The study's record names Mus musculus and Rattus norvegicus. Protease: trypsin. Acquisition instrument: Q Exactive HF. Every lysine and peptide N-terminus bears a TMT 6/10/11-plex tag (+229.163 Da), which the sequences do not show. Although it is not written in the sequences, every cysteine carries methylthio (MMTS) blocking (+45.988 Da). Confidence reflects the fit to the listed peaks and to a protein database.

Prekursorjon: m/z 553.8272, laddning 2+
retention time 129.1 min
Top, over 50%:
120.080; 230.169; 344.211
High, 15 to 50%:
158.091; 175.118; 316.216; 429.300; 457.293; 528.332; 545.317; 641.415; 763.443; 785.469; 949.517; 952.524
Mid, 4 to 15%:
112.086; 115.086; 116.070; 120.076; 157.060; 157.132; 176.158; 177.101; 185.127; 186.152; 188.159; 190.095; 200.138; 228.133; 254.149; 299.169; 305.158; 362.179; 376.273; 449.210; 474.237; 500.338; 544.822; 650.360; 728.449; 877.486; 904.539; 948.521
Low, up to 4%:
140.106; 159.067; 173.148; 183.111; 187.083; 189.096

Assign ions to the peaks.
175.118 (y1 +R) | 650.360 (y6) | 763.443 (y7 +L) | 344.211 (b1 +N) | 457.293 (b2 +L) | 528.332 (b3 +A) | 641.415 (b4 +L) | 728.449 (b5 +S) | 785.469 (b6 +G) | 158.091 (y1-NH3) | 305.158 (y2-NH3) | 362.179 (y3-NH3) | 449.210 (y4-NH3) | 316.216 (a1) | 429.300 (a2) | 500.338 (a3) | 544.822 (precursor-H2O++) | 545.317 (precursor-NH3++) | 157.132 (internal-LA-CO) | 185.127 (internal-LA) | 112.086 (immonium R-NH3) | 120.080 (immonium F) | 230.169 (tag ion)

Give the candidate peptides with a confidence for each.
NLALSGFR (almost certain, 99%)

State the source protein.
NEDD8-activating enzyme E1 catalytic subunit (Uba3, Q8C878, Mus musculus), residues 87 to 94 (not unique: other genes encoding it, 1).